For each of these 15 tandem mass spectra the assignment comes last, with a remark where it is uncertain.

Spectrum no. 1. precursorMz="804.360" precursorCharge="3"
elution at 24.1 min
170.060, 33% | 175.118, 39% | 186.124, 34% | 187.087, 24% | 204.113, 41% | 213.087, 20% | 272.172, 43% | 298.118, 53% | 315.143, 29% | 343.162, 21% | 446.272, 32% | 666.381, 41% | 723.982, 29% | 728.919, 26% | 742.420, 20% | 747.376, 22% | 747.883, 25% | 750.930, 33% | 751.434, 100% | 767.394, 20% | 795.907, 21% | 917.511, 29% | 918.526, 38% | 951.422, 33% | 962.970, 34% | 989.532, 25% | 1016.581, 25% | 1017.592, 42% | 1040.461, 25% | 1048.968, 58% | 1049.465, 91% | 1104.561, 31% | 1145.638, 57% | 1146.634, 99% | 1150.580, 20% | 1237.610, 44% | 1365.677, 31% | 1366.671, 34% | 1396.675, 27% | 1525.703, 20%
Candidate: WQPDTEEEYEDSSGNVVNK(cam)K
Match probability: 0.30
Also possible: WQPDTEEEYEDSSGNVVNKK(cam) (0.05); something else (0.65)
The peaks do not settle the modification site.
Precursor neutral mass: 2410.058 Da
Assignments, assuming the first:
ion	m/z
y3	446.272
y9	989.532
y10	1104.561
y12	1396.675
y13	1525.703
y18(2+)	1048.968
b2	315.143
y18-NH3(2+)	1040.461
b2-NH3	298.118
y18(2+) isotope	1049.465

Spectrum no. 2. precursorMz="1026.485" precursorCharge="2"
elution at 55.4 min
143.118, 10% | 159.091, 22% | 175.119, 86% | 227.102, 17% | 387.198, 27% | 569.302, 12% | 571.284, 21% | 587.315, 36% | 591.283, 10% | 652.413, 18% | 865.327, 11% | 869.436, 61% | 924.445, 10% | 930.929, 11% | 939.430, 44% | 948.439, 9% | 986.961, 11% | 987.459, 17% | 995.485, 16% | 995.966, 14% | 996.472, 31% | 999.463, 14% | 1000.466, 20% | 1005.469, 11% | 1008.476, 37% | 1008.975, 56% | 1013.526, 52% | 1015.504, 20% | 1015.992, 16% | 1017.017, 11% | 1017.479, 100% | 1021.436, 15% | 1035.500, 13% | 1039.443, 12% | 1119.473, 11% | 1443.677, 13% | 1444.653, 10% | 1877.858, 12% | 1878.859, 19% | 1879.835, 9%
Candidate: GELRDTILDWEDSLPDR with a sodium ion in place of a proton (+21.982 Da) (unlocalised)
Match probability: 0.40
Also possible: something else (0.60)
Precursor neutral mass: 2050.955 Da
Assignments:
ion	m/z
y1	175.119
y3	387.198
y5	587.315
y8	1039.443
b5	571.284
b9	1013.526
b16	1877.858
b16(2+)	939.430
y5-H2O	569.302
y8-H2O	1021.436
y15-H2O(2+)	924.445
precursor-H2O(2+)	1017.479
immonium W	159.091
b16 isotope	1878.859

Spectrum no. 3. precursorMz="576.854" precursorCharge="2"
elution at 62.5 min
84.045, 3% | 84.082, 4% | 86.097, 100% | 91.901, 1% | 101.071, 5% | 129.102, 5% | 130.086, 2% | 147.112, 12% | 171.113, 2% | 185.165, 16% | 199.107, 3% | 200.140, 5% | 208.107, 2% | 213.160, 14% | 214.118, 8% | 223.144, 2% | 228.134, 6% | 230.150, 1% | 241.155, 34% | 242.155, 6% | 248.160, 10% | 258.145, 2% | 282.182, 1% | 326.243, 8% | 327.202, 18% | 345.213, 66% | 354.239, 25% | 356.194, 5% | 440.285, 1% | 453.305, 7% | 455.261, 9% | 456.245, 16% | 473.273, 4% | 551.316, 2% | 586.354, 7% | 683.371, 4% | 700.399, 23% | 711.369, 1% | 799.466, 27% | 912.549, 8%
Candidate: (fo)-LVIVNLQPTK
Match probability: 0.90
PTMs: formylation on the N-terminus
Calculated monoisotopic mass: 1151.6914 Da
Intensity explained: 93%
Cleavages seen: 8 of 9
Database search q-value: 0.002
Precursor neutral mass: 1151.693 Da
Order taken from the database: L1-V2
Assignments:
ion	m/z
y1	147.112
y2	248.160
y3	345.213
y4	473.273
y5	586.354
y6	700.399
y7	799.466
y8	912.549
b2	241.155
b3	354.239
b4	453.305
y1-H2O	129.102
y1-NH3	130.086
y2-H2O	230.150
y3-H2O	327.202
y4-H2O	455.261
y4-NH3	456.245
y6-NH3	683.371
b2-H2O	223.144
a2	213.160
a3	326.243
PT-CO internal	171.113
PT internal	199.107
NL-CO internal	200.140
VN internal	214.118
NL internal	228.134
NLQ internal	356.194
IVNL internal	440.285
immonium Q-NH3	84.045
immonium K-NH3	84.082
immonium L/I	86.097
immonium Q	101.071

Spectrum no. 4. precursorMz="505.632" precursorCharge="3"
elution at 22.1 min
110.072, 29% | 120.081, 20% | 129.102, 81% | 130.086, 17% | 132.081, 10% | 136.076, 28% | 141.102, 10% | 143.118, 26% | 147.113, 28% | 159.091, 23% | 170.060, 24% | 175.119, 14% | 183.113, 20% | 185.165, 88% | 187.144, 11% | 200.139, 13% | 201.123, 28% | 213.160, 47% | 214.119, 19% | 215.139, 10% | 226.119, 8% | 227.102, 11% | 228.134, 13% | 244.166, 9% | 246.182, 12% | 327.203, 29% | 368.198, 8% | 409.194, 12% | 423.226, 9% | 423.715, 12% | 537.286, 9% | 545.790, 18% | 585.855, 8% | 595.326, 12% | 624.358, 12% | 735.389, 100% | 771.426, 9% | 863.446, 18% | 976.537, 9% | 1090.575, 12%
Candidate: LVIVNLQPTKHD(-h2o)R
Match probability: 0.85
Also possible: something else (0.15)
PTMs: dehydration on D12
Calculated monoisotopic mass: 1513.8729 Da
Intensity explained: 55%
Cleavages seen: 9 of 12
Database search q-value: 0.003
Precursor neutral mass: 1513.874 Da
Order taken from the database: L1-V2, P8-T9, H11-D12
Assignments:
ion	m/z
y1	175.119
y3	409.194
y4	537.286
y6	735.389
y6(2+)	368.198
y7	863.446
y8	976.537
y9	1090.575
y9(2+)	545.790
y10(2+)	595.326
b2	213.160
y7-H2O(2+)	423.226
y7-NH3(2+)	423.715
a2	185.165
NL-CO internal	200.139
VN internal	214.119
QP internal	226.119
NL internal	228.134
IVN internal	327.203
immonium H	110.072

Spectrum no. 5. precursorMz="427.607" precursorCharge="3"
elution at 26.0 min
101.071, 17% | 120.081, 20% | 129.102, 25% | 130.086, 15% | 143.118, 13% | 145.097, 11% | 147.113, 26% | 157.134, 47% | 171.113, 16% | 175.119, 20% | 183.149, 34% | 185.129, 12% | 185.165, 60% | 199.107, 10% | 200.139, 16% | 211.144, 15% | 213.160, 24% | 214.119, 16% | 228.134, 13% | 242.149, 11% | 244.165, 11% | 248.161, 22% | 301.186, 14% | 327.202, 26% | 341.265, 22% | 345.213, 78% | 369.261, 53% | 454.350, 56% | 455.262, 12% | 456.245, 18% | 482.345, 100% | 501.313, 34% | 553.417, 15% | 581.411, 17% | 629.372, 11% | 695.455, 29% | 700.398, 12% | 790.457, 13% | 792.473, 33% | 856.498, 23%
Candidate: RLVIVNLQPTK
Match probability: 0.99
PTMs: none
Calculated monoisotopic mass: 1279.7976 Da
Intensity explained: 68%
Cleavages seen: 7 of 10
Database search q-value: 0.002
Precursor neutral mass: 1279.799 Da
Peptide ends: one end was not made by the enzyme
Order taken from the database: R1-V3, L7-Q8
Assignments:
ion	m/z
y1	147.113
y2	248.161
y3	345.213
y6	700.398
b3	369.261
b4	482.345
b5	581.411
b6	695.455
y1-H2O	129.102
y1-NH3	130.086
y3-H2O	327.202
y4-H2O	455.262
y4-NH3	456.245
y4-H2O(2+)	228.134
a3	341.265
a4	454.350
a5	553.417
PT-CO internal	171.113
LV-CO internal	185.165
PT internal	199.107
LV internal	213.160
VN internal	214.119
LQ internal	242.149
immonium Q	101.071

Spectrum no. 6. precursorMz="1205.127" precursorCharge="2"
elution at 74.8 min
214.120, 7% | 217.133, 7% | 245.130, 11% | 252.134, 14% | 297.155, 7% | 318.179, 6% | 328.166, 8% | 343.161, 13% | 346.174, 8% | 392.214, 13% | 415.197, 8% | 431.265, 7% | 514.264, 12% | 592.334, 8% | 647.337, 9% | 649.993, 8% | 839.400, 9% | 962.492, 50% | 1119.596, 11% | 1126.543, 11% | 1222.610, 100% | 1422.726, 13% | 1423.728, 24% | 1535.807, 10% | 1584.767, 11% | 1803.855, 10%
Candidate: unidentified
Precursor neutral mass: 2408.239 Da

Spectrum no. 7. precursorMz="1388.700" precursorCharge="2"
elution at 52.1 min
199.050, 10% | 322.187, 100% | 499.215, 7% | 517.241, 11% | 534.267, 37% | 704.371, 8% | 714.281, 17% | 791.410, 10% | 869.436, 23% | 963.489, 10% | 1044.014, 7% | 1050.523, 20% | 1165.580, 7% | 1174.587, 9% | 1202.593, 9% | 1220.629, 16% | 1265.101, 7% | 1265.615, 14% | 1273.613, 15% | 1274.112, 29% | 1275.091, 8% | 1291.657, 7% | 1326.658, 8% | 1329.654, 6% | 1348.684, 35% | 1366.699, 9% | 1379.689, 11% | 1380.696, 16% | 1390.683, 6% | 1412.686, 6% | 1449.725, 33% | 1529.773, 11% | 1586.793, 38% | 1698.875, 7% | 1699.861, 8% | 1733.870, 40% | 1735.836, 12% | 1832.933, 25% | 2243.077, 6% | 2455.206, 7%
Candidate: none found
Precursor neutral mass: 2775.385 Da

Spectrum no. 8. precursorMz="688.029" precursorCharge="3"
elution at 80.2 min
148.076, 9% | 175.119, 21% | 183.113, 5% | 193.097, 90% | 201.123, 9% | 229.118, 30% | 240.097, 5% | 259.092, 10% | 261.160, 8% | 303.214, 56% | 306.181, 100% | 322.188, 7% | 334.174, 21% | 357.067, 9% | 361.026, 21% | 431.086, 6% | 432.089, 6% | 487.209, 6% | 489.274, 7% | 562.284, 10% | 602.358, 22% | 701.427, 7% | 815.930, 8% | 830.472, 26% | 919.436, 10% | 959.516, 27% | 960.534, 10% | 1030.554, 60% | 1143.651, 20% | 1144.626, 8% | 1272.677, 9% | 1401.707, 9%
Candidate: (cam)-YLVEVEELAEEVLADKR
Match probability: 0.70
Also possible: something else (0.30)
Precursor neutral mass: 2061.065 Da
Assignments:
ion	m/z
y1	175.119
y2	303.214
y4	489.274
y5	602.358
y6	701.427
y7	830.472
y8	959.516
y9	1030.554
y10	1143.651
y11	1272.677
y12	1401.707
b2	334.174
b4	562.284
b7	919.436
a1	193.097
a2	306.181
VE-CO internal	201.123
VE internal	229.118
EE internal	259.092

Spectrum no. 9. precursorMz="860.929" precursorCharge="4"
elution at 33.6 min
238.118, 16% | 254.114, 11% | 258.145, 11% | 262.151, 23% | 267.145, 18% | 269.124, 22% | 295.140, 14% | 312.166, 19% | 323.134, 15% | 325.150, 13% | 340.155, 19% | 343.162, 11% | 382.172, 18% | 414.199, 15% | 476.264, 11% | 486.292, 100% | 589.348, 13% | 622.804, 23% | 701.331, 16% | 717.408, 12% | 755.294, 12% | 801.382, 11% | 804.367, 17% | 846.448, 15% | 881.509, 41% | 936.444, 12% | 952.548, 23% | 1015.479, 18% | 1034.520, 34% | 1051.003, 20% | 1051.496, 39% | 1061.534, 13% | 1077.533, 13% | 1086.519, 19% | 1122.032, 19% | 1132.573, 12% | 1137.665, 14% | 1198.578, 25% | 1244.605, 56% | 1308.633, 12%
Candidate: (cam)-GPGAPGLAHLQESQAGSDTDVEEGKAPQAVPLEK
Match probability: 0.35
Also possible: something else (0.65)
Precursor neutral mass: 3439.687 Da
Assignments:
ion	m/z
y4	486.292
y8	881.509
y9	952.548
y11	1137.665
y30(3+)	1034.520
b3	269.124
y2-H2O	258.145
PGLAH internal	476.264
PGLAHL internal	589.348

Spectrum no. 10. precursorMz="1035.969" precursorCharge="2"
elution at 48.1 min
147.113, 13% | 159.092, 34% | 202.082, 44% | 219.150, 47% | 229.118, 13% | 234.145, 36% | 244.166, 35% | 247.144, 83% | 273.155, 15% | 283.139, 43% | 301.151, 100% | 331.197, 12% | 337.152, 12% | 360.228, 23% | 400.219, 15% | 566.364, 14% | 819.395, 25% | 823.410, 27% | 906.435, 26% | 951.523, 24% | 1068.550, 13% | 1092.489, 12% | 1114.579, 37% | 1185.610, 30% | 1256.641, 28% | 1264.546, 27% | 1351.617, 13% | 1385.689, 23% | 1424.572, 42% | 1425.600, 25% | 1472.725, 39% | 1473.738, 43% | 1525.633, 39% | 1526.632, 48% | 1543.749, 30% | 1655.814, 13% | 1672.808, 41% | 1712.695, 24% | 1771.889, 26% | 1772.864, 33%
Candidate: VFIWTC(cam)D(cam)DASSNTWSPK
Match probability: 0.70
Also possible: something else (0.30)
Precursor neutral mass: 2069.923 Da
Assignments:
ion	m/z
y1	147.113
y2	244.166
y3	331.197
y7	819.395
y8	906.435
y10	1092.489
y11	1264.546
y12	1424.572
y13	1525.633
b2	247.144
b3	360.228
a2	219.150
immonium W	159.092
y13 isotope	1526.632

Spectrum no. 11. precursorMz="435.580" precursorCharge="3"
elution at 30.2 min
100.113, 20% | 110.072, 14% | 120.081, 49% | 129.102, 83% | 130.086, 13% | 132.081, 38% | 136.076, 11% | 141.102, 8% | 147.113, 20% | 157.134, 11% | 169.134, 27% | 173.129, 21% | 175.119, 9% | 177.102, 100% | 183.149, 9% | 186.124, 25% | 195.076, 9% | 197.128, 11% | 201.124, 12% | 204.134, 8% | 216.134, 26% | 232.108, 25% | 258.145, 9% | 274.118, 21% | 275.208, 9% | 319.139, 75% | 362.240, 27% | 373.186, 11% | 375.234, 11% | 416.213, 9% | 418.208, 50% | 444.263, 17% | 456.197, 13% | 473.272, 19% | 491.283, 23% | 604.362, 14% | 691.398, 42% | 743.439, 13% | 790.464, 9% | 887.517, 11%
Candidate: (cam)-FNVPVSLESKK
Match probability: 0.75
Also possible: something else (0.25)
Precursor neutral mass: 1303.718 Da
Assignments:
ion	m/z
y1	147.113
y2	275.208
y3	362.240
y4	491.283
y5	604.362
y6	691.398
y7	790.464
y8	887.517
y8(2+)	444.263
b2	319.139
b3	418.208
y1-H2O	129.102
y1-NH3	130.086
y4-H2O	473.272
a1	177.102
VP-CO internal	169.134
SL-CO internal	173.129
VP internal	197.128
SL internal	201.124
SK internal	216.134
immonium F	120.081

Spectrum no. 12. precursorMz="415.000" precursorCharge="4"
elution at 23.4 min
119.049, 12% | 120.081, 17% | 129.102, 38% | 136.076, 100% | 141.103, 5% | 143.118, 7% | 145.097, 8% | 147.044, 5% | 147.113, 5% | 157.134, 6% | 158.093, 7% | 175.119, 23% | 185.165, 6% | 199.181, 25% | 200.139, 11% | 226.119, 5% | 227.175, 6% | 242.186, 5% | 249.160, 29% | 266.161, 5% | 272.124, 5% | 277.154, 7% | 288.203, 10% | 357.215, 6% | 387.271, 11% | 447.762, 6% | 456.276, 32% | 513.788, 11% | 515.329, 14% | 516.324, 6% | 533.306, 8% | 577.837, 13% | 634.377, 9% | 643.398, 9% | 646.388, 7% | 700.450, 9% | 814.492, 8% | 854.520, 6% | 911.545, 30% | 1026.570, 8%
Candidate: YLILKDPNK(cam)QVIR
Match probability: 0.90
PTMs: carbamidomethylation on K9
Calculated monoisotopic mass: 1655.9723 Da
Intensity explained: 68%
Cleavages seen: 11 of 12
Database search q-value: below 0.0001
Precursor neutral mass: 1655.971 Da
Order taken from the database: Y1-L2
Assignments:
ion	m/z
y1	175.119
y2	288.203
y3	387.271
y4	515.329
y5	700.450
y6	814.492
y7	911.545
y7(2+)	456.276
y8	1026.570
y8(2+)	513.788
y9(2+)	577.837
y10(2+)	634.377
b2	277.154
y1-NH3	158.093
y7-NH3(2+)	447.762
a2	249.160
LI-CO internal	199.181
LI internal	227.175
LK internal	242.186
LKD internal	357.215
immonium Y	136.076

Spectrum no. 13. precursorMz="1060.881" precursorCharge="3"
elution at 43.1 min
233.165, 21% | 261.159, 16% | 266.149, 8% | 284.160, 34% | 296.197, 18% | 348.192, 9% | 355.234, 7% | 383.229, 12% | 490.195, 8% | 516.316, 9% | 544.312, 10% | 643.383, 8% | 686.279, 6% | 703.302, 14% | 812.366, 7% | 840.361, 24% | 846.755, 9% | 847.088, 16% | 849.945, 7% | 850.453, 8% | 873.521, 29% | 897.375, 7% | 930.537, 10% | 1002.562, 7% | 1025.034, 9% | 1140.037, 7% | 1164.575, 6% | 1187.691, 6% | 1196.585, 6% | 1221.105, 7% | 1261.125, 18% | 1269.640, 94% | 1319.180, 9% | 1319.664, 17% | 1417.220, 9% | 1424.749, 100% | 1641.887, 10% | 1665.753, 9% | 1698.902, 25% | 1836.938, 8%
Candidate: FLSPVVPNYDNVHPNYHK(cam)EPFLQQLK
Match probability: 0.35
Also possible: FLSPVVPNYDNVHPNYH(cam)KEPFLQQLK (0.05); something else (0.60)
The peaks do not settle the modification site.
Precursor neutral mass: 3179.621 Da
Assignments, assuming the first:
ion	m/z
y4	516.316
y7	873.521
y8	1002.562
y9	1187.691
y13	1698.902
y13(2+)	849.945
y16(2+)	1025.034
y19(2+)	1221.105
y20(2+)	1269.640
y21(2+)	1319.180
y23(2+)	1417.220
b2	261.159
b3	348.192
b5	544.312
b6	643.383
y20-NH3(2+)	1261.125
a2	233.165
SPV-H2O internal	266.149
SPV internal	284.160
PVV internal	296.197
SPVV internal	383.229
PNYD internal	490.195
PNYDNV internal	703.302
y13(2+) isotope	850.453

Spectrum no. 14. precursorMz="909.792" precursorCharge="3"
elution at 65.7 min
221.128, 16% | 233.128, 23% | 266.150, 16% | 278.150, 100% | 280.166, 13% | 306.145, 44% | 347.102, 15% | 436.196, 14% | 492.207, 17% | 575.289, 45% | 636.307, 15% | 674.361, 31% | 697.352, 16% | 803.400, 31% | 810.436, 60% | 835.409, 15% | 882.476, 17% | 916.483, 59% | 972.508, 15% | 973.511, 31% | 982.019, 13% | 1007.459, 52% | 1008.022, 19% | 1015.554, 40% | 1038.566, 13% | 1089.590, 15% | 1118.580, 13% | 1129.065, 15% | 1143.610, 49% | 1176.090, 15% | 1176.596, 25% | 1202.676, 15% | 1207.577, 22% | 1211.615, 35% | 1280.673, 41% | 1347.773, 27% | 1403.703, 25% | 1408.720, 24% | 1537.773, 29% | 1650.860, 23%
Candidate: (cam)-TFADC(cam)IQALLEQHQVLEVGGNTAR
Match probability: 0.45
Also possible: something else (0.55)
Precursor neutral mass: 2726.354 Da
Assignments:
ion	m/z
y6	575.289
y7	674.361
y8	803.400
y9	916.483
y10	1015.554
y11	1143.610
y12	1280.673
y13	1408.720
y14	1537.773
y15	1650.860
y16(2+)	882.476
y18(2+)	982.019
y19(2+)	1038.566
y20(2+)	1118.580
y21(2+)	1176.090
y22(2+)	1211.615
b2	306.145
b4	492.207
y18-NH3(2+)	973.511
a2	278.150
ADC(cam) internal	347.102
y21(2+) isotope	1176.596

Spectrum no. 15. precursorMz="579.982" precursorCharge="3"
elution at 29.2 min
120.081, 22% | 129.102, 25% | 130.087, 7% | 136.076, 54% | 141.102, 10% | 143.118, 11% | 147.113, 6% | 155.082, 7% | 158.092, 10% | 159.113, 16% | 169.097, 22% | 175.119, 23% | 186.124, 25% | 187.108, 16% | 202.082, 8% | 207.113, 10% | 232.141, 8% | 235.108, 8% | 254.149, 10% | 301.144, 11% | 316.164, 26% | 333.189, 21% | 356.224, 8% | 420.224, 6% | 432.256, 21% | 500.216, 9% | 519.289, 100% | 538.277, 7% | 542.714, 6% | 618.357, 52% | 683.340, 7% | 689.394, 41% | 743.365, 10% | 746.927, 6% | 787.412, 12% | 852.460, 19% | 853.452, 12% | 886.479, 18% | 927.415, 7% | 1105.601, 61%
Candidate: VSNFK(cam)PGVYAVSVTGR
Match probability: 0.65
Also possible: (cam)-VSNFKPGVYAVSVTGR (0.05); something else (0.30)
The peaks do not settle the modification site.
Precursor neutral mass: 1736.924 Da
Assignments, assuming the first:
ion	m/z
y1	175.119
y2	232.141
y3	333.189
y4	432.256
y5	519.289
y6	618.357
y7	689.394
y8	852.460
y11	1105.601
b2	187.108
b7	787.412
b8	886.479
y1-NH3	158.092
y3-NH3	316.164
b2-H2O	169.097
a2	159.113
PG internal	155.082
SN internal	202.082
YA-CO internal	207.113
YA internal	235.108
PGV internal	254.149
immonium F	120.081
immonium Y	136.076

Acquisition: The sample comes from Homo sapiens. Conditions of this sample: strain: HEK293T; material: cells; treatment: paclitaxel (mitotic arrest); time: mitosis; medium: DMEM with 10% fetal bovine serum; extract: anti-FLAG immunoprecipitation, in-gel digest. Enzymatic digestion was performed using trypsin. The fragmentation method was HCD, and the measurements were made on Q Exactive HF.